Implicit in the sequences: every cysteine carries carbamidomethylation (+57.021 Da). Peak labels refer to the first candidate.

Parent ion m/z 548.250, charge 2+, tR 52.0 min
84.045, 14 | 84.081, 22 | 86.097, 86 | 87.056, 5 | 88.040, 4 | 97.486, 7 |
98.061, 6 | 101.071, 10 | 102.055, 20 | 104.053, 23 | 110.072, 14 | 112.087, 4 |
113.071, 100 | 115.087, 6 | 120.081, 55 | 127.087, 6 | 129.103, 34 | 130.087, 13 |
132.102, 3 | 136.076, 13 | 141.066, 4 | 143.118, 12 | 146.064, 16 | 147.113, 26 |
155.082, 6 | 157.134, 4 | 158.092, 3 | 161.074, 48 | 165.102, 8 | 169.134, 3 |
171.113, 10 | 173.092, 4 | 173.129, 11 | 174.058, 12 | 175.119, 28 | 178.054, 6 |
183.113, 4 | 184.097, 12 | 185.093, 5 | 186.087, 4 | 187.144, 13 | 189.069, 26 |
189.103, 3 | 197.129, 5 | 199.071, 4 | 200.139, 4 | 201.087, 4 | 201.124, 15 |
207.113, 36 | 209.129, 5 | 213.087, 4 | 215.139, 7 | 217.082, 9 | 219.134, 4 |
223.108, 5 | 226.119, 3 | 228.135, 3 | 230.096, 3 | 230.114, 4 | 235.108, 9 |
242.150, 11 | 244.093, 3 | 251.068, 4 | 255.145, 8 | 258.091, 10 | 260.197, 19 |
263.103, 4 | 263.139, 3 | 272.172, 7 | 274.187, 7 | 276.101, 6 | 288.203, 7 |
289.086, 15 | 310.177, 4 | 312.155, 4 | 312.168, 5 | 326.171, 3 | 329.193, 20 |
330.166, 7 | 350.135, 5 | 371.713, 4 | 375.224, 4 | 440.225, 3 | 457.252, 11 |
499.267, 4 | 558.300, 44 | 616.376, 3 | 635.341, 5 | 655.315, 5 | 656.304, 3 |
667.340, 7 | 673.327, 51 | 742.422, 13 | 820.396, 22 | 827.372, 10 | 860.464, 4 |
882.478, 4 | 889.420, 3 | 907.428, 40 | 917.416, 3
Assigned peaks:
175.119	y1+ +R
272.172	y2+ +P
329.193	y3+ +G
457.252	y4+ +Q
558.300	y5+ +T
673.327	y6+ +D
820.396	y7+ +F
907.428	y8+ +S
189.069	b2+ +GM
276.101	b3+ +S
158.092	y1-NH3+
255.145	y2-NH3+
312.168	y3-NH3+
440.225	y4-NH3+
655.315	y6-H2O+
656.304	y6-NH3+
889.420	y8-H2O+
258.091	b3-H2O+
161.074	a2+
350.135	internal SFD
84.045	imm(Q-NH3)
88.040	imm(D)
101.071	imm(Q)
104.053	imm(M)
112.087	imm(R-NH3)
120.081	imm(F)
Proposed sequence: GMSFDTQGPR
P(correct): 99%
Modified residues: none | Theoretical neutral mass: 1094.4815 Da | Matched intensity: 37% | Bonds covered: 8 of 9 | Neutral mass: 1094.485 Da | Peptide ends: one end was not made by the enzyme

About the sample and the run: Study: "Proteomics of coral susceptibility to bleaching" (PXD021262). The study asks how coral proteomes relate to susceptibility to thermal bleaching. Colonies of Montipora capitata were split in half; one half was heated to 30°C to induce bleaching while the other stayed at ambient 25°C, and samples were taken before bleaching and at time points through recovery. Cleaved with trypsin. Mass spectrometer Q Exactive, fragmentation HCD.